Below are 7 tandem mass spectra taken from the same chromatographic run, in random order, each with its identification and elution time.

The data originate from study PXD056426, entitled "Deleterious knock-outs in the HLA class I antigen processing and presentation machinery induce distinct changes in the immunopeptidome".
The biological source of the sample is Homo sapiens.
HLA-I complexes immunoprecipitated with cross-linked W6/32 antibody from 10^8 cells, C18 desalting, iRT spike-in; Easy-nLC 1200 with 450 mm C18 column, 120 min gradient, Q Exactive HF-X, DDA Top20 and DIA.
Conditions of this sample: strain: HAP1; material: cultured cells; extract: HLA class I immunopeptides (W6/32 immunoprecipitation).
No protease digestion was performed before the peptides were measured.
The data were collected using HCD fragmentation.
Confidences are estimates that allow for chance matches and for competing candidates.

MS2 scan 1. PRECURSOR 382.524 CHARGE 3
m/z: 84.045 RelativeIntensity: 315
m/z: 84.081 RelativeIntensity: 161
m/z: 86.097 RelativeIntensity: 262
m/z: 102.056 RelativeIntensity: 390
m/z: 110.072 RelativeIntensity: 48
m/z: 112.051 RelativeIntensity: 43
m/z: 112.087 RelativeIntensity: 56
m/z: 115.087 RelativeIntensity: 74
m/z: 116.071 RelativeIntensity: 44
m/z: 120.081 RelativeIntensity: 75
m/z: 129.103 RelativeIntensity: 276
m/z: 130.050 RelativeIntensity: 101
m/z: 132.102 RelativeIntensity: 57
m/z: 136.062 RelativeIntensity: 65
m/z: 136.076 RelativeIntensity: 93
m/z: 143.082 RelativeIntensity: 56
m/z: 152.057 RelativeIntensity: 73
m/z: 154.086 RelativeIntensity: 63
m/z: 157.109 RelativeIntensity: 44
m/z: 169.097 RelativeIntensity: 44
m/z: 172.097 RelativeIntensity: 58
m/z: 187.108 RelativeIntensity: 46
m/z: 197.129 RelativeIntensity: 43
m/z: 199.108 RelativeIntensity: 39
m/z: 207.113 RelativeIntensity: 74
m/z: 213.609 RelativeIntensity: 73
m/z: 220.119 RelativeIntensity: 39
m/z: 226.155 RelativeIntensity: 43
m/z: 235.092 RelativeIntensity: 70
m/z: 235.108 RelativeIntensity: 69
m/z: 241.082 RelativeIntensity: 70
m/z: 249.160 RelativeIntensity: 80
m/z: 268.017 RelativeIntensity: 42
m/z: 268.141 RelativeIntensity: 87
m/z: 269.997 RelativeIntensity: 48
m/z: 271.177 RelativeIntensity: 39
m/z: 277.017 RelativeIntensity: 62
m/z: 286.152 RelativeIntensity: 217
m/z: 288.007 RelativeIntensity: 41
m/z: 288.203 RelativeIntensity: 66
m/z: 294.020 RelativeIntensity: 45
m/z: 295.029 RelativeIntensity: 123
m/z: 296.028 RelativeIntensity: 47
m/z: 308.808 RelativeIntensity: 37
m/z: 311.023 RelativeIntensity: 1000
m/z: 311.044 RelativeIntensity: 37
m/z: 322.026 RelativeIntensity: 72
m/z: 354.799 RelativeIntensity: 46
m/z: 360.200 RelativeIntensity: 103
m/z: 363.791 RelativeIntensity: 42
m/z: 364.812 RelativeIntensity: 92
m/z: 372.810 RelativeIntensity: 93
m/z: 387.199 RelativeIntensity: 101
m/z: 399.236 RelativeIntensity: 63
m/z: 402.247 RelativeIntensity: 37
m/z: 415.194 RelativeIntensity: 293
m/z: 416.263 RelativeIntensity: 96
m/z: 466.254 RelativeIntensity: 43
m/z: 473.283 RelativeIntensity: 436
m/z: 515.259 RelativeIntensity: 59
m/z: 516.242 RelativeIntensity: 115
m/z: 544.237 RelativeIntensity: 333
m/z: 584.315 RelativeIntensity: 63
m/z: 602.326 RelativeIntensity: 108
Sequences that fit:
#1 REEEEGQRL (0.99)
Marked peaks: 84.05: immonium E-H2O; 86.10: immonium L/I; 102.06: immonium E; 112.09: immonium R-NH3; 132.10: y1; 268.14: b2-H2O; 271.18: y2-NH3; 286.15: b2; 288.20: y2; 387.20: a3; 399.24: y3-NH3; 415.19: b3; 416.26: y3; 473.28: y4; 516.24: a4; 544.24: b4; 584.32: y5-H2O; 602.33: y5
Recorded at 21.4 min

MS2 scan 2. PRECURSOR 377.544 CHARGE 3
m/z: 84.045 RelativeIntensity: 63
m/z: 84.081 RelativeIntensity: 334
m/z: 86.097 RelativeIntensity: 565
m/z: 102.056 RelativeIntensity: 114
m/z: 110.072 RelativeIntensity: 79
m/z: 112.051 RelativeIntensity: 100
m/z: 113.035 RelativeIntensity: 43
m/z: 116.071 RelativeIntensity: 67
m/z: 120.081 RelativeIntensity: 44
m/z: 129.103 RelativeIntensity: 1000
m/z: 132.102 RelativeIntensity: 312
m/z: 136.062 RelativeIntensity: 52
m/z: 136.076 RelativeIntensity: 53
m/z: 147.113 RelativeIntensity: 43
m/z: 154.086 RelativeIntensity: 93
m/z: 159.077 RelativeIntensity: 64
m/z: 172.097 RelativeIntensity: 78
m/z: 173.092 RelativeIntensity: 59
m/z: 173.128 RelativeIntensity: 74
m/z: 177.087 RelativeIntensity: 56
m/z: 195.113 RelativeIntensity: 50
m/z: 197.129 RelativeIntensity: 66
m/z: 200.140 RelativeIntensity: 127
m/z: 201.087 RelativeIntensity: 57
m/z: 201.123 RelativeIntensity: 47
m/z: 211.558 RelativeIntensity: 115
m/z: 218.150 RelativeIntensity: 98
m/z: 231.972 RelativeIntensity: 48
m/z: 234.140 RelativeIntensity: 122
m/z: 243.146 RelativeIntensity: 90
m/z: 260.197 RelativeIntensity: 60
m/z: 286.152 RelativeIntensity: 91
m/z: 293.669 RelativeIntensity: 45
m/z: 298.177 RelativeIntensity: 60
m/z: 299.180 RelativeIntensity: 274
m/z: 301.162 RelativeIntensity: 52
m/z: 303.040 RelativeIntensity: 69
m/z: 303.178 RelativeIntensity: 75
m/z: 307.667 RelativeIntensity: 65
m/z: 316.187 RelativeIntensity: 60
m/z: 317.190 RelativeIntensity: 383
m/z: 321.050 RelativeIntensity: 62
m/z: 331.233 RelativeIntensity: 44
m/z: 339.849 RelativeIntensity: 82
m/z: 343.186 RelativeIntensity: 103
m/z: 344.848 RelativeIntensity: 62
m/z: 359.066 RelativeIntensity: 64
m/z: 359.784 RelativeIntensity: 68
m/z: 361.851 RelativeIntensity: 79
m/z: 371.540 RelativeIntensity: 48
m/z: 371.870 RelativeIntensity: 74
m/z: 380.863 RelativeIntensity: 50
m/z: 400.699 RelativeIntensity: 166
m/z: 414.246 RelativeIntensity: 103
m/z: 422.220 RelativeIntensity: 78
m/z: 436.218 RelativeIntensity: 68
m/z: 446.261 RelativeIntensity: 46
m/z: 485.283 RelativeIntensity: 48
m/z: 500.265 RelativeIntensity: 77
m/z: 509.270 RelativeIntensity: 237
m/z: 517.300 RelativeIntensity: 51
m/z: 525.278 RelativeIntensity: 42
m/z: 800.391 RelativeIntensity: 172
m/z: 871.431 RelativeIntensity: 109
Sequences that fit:
#1 REKAEADAKL (0.99)
Marked peaks: 84.05: immonium E-H2O; 84.08: immonium K-NH3; 86.10: immonium L/I; 102.06: immonium E; 132.10: y1; 234.14: b4-H2O++; 243.15: b4++; 260.20: y2; 286.15: b2; 307.67: b5++; 331.23: y3; 343.19: b6++; 371.54: parent-H2O+++; 371.87: parent-NH3+++; 400.70: b7++; 414.25: b3; 436.22: b8++; 446.26: y4; 485.28: b4; 500.27: b9++; 517.30: y5; 800.39: b7; 871.43: b8
Recorded at 20.3 min

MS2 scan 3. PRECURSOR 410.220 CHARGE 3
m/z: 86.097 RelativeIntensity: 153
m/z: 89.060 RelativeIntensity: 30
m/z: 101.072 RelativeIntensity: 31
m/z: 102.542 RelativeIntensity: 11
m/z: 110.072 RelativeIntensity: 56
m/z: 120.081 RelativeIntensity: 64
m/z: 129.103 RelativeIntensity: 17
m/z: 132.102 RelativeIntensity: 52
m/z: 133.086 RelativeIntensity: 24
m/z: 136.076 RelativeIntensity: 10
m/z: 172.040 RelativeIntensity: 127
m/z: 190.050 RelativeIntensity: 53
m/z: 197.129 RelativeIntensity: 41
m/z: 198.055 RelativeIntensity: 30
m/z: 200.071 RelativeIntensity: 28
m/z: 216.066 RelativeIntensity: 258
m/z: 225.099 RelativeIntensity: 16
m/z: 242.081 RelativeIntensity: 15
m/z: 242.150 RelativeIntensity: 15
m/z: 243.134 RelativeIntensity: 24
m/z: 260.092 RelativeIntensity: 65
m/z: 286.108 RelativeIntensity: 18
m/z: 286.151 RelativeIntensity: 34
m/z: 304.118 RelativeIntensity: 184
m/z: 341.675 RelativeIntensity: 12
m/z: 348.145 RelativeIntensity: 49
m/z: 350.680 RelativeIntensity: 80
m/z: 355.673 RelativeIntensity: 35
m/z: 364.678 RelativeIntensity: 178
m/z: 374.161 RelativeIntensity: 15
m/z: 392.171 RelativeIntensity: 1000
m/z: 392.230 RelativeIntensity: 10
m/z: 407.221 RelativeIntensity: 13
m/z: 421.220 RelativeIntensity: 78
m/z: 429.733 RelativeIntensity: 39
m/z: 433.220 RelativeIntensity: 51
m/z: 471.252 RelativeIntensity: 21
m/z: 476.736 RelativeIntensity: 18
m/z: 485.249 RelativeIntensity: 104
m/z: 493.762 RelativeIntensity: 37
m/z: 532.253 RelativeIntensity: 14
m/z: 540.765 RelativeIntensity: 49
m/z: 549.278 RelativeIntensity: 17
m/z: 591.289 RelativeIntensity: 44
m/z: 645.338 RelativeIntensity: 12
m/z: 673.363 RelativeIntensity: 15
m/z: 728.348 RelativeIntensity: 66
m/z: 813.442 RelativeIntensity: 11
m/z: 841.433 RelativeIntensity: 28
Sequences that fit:
#1 REFASHLQQL (0.99)
Marked peaks: 86.10: immonium L/I; 101.07: immonium Q; 110.07: immonium H; 120.08: immonium F; 132.10: y1; 242.15: y2-H2O; 243.13: y2-NH3; 286.15: b2; 355.67: b6-H2O++; 364.68: b6++; 421.22: b7++; 433.22: b3; 476.74: b8-NH3++; 485.25: b8++; 540.77: b9-NH3++; 549.28: b9++; 591.29: b5; 728.35: b6; 813.44: a7; 841.43: b7
Recorded at 56.7 min

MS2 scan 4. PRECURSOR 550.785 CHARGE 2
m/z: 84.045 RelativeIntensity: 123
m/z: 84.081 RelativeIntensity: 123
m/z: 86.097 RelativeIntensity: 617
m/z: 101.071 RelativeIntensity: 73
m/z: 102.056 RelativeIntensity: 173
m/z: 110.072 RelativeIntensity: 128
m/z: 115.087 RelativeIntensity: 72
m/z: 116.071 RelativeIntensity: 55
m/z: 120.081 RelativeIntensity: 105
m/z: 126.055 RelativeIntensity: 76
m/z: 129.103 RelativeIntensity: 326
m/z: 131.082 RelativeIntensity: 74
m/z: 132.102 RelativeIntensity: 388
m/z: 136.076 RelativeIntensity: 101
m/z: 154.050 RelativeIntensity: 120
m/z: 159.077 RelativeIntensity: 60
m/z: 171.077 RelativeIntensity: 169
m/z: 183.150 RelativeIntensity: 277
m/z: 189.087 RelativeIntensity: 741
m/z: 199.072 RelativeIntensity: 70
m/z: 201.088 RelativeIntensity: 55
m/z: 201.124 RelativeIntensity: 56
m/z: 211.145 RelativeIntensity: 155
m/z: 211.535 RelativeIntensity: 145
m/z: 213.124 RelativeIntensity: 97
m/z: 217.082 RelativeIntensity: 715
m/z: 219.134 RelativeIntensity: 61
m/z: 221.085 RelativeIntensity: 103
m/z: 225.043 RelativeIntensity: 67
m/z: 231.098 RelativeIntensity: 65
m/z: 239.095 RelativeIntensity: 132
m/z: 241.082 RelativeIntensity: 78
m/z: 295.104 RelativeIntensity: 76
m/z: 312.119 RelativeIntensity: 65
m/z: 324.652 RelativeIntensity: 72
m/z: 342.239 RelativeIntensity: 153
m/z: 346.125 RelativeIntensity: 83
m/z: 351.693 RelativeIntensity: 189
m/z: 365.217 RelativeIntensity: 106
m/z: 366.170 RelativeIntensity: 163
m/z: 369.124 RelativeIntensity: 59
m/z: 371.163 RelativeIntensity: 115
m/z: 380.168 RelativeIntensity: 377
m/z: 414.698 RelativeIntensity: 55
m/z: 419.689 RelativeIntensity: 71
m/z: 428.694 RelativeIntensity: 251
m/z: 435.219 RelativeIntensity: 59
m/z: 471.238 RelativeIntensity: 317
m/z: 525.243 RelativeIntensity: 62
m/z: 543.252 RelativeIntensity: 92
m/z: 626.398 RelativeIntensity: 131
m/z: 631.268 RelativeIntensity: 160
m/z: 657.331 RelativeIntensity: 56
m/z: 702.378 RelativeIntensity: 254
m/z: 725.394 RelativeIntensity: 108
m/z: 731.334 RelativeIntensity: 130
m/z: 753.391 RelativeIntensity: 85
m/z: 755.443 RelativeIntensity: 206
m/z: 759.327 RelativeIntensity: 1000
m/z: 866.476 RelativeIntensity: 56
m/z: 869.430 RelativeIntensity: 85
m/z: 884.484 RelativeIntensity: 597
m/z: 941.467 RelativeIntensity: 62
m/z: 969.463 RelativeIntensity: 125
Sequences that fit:
#1 SEEERQPLL (0.99)
Marked peaks: 84.05: immonium E-H2O; 86.10: immonium L/I; 101.07: immonium Q; 102.06: immonium E; 132.10: y1; 183.15: int(PL-CO); 189.09: a2; 199.07: b2-H2O; 211.15: int(PL); 217.08: b2; 342.24: y3; 346.13: b3; 371.16: b6-H2O++; 380.17: b6++; 419.69: b7-H2O++; 428.69: b7++; 543.25: int(EERQ); 626.40: y5; 631.27: b5; 731.33: a6; 755.44: y6; 759.33: b6; 866.48: y7-H2O; 884.48: y7; 941.47: a8; 969.46: b8
Recorded at 57.1 min

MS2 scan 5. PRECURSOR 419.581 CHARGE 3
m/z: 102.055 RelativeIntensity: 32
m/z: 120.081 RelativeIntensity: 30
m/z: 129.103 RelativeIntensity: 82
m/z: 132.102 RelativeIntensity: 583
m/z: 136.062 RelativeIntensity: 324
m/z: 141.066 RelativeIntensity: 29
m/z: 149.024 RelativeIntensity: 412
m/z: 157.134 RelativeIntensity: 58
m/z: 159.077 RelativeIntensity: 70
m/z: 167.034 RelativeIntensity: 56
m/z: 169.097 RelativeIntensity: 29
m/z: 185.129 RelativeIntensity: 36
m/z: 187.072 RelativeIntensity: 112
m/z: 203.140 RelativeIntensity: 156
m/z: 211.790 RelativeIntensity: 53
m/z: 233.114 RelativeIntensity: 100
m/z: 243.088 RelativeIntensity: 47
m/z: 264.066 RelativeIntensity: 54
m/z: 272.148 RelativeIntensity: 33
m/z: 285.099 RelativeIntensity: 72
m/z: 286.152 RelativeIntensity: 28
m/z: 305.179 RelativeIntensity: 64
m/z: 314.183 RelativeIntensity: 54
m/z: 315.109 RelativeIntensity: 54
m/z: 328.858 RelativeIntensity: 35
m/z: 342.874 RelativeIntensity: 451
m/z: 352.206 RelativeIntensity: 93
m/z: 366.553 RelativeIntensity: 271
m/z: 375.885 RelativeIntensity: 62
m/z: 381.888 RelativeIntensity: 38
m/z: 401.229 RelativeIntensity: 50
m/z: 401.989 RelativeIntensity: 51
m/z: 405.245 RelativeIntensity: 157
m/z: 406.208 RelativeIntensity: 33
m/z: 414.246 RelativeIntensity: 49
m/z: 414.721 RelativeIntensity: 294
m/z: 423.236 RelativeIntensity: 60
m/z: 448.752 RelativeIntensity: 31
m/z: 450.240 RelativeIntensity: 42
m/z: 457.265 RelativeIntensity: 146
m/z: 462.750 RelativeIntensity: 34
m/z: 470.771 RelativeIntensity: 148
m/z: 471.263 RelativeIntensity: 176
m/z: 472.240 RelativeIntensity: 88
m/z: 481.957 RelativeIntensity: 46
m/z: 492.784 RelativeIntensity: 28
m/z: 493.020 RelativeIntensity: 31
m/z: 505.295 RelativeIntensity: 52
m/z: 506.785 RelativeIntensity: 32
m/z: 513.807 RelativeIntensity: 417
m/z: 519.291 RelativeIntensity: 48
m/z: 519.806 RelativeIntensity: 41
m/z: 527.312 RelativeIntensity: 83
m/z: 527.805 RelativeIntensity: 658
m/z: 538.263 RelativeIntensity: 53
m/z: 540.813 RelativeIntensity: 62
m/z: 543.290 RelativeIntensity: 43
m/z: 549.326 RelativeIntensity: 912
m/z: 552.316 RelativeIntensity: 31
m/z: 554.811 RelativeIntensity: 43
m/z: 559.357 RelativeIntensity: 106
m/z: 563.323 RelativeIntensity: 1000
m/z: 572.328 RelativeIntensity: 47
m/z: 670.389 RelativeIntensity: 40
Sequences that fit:
#1 REKEERILAL (0.85)
#2 LRGSEERLLAL (0.10)
More than one peptide fits the precursor and some of the fragments.
Marked peaks, assuming the first: 102.06: immonium E; 132.10: y1; 185.13: y2-H2O; 203.14: y2; 272.15: b4++; 286.15: b2; 406.21: b6-NH3++; 414.25: b3; 414.72: b6++; 462.75: b7-NH3++; 471.26: b7++; 519.29: b8-NH3++; 527.81: b8++; 543.29: b4; 554.81: b9-NH3++; 563.32: b9++
Recorded at 56.2 min

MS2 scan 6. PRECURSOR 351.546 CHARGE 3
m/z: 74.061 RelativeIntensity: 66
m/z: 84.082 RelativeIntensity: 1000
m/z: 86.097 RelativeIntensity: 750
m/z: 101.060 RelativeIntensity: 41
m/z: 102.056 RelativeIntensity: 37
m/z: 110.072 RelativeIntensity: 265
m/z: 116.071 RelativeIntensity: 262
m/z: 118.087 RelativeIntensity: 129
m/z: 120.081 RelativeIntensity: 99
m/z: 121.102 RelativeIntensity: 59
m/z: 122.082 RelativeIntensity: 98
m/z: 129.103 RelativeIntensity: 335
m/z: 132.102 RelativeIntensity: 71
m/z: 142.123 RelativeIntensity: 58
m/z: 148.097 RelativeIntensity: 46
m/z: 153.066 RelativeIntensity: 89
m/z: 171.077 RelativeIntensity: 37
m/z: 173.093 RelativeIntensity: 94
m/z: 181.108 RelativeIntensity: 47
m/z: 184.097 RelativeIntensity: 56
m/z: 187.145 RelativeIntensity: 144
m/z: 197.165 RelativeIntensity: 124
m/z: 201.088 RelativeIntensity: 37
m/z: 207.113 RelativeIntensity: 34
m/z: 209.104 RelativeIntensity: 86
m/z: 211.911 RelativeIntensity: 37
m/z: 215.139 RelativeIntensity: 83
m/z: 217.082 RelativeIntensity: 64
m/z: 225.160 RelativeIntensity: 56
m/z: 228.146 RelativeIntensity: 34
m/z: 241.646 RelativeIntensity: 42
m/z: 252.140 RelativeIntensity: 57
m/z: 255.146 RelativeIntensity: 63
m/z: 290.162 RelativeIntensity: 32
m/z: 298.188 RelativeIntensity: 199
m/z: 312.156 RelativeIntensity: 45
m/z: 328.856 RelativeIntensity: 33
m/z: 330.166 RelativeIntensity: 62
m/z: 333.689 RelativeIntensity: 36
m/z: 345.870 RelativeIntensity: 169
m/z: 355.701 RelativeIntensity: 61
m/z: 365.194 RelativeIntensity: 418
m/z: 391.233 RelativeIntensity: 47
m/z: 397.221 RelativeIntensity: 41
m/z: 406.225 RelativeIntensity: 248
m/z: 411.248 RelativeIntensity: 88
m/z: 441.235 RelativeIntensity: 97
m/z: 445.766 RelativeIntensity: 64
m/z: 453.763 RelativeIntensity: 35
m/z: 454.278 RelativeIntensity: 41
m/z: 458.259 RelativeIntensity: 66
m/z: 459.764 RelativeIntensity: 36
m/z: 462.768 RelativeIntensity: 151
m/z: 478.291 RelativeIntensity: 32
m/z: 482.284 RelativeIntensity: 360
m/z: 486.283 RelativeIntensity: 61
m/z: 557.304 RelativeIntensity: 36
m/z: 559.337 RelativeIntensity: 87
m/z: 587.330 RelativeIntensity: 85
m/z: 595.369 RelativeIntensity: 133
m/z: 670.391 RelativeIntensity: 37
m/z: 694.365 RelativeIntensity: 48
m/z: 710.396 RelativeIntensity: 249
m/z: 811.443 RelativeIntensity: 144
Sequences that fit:
#1 KLTDIARHV (0.99)
Marked peaks: 74.06: immonium T; 84.08: immonium K-NH3; 86.10: immonium L/I; 110.07: immonium H; 118.09: y1; 187.15: int(LT-CO); 215.14: int(LT); 217.08: int(TD); 225.16: b2-NH3; 228.15: int(AR); 241.65: y4++; 255.15: y2; 298.19: y5++; 312.16: int(LTD-H2O); 330.17: int(LTD); 345.87: parent-NH3+++; 355.70: y6++; 391.23: b7-NH3++; 397.22: y7-H2O++; 406.23: y7++; 411.25: y3; 441.24: b4-NH3; 453.76: y8-H2O++; 458.26: b4; 459.76: b8-NH3++; 462.77: y8++; 478.29: int(IARH); 482.28: y4; 595.37: y5; 710.40: y6; 811.44: y7
Recorded at 47.0 min

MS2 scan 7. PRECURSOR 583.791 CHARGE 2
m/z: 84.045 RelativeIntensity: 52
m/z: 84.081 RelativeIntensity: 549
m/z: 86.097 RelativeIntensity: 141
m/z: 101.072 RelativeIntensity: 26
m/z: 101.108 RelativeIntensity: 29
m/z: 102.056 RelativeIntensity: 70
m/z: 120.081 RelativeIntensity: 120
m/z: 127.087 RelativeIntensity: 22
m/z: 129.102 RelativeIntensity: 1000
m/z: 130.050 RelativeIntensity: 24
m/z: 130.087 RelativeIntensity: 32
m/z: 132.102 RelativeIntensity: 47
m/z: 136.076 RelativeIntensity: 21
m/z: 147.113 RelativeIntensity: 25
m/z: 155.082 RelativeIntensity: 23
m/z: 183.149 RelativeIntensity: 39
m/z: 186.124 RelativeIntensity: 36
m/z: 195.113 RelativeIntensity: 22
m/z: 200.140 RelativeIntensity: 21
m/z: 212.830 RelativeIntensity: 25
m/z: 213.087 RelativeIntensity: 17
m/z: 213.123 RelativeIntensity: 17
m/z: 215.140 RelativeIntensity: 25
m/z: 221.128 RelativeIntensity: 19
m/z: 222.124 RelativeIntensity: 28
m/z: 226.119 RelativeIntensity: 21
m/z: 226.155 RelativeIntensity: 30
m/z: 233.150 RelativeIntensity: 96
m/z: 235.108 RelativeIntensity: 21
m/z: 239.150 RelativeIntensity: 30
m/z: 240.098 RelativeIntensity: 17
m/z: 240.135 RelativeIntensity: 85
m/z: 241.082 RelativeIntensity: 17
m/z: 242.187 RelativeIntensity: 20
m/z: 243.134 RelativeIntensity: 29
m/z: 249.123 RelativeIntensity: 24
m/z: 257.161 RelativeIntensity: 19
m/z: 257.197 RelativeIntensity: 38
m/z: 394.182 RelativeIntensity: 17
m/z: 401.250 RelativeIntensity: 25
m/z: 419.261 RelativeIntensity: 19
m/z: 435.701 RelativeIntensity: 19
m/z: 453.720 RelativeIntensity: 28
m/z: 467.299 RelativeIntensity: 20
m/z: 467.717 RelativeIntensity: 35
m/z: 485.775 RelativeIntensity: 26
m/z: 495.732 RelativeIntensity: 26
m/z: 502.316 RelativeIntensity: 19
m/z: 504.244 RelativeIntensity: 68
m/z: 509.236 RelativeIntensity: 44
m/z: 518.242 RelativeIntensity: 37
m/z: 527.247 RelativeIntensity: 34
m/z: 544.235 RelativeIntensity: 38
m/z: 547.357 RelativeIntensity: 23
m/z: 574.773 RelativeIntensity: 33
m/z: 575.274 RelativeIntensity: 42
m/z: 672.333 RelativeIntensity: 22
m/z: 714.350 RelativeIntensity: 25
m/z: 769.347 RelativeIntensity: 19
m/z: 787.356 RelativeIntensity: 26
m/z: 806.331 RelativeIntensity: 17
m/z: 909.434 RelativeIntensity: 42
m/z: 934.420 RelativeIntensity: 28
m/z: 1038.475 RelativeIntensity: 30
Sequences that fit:
#1 KEGNDKDFTL (0.99)
Marked peaks: 84.05: immonium E-H2O; 84.08: immonium K-NH3; 86.10: immonium L/I; 101.11: a1; 102.06: immonium E; 120.08: immonium F; 132.10: y1; 215.14: y2-H2O; 233.15: y2; 240.14: b2-H2O; 394.18: b7++; 467.72: b8++; 509.24: b9-H2O++; 518.24: b9++; 544.24: b5; 575.27: parent-NH3++; 672.33: b6; 769.35: b7-H2O; 787.36: b7; 909.43: y8; 934.42: b8; 1038.48: y9
Recorded at 49.7 min